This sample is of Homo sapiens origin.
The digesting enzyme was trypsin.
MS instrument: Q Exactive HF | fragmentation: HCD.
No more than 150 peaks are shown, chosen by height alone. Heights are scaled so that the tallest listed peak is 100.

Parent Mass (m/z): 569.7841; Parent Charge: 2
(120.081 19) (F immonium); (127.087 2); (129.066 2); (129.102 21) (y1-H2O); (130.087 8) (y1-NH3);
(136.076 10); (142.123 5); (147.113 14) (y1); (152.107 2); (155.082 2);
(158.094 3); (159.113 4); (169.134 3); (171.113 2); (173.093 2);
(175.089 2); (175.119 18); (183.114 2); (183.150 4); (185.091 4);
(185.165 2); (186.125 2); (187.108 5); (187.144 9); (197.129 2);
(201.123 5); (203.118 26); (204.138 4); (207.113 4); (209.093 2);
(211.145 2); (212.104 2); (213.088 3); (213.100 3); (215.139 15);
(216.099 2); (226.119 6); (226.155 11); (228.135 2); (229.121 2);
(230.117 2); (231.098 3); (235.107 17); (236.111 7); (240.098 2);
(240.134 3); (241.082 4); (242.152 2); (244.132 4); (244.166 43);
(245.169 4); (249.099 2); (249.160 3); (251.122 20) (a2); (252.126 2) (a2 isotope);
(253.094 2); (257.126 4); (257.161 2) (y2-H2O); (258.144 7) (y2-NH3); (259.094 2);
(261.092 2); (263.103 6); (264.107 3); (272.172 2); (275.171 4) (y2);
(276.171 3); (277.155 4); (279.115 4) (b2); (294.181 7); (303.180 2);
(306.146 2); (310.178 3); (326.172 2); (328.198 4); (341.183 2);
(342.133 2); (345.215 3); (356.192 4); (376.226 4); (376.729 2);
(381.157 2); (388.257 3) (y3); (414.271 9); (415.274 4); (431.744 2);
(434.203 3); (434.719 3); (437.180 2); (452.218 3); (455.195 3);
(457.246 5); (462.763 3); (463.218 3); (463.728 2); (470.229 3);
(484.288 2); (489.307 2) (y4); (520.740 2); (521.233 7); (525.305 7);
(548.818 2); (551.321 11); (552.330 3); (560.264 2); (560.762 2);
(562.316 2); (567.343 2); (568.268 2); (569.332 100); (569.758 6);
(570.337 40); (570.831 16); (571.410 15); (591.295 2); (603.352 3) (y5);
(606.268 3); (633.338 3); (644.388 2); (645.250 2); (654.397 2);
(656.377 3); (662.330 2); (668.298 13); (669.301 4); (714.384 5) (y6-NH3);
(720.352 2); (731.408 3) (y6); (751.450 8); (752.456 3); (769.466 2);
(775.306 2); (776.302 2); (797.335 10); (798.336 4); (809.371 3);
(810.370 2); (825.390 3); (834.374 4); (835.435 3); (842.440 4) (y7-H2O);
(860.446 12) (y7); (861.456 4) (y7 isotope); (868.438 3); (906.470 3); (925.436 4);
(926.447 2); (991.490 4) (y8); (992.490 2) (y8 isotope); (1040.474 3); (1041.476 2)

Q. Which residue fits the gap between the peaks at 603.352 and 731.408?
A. Observed difference: 128.056. Matching residue: glutamine (Q). Residue mass: 128.059.

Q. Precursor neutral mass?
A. 1137.554 Da, obtained as 2 × (m/z − 1.00728).

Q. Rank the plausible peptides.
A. FMEQNTLQK (confidence 0.99)

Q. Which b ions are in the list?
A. b2.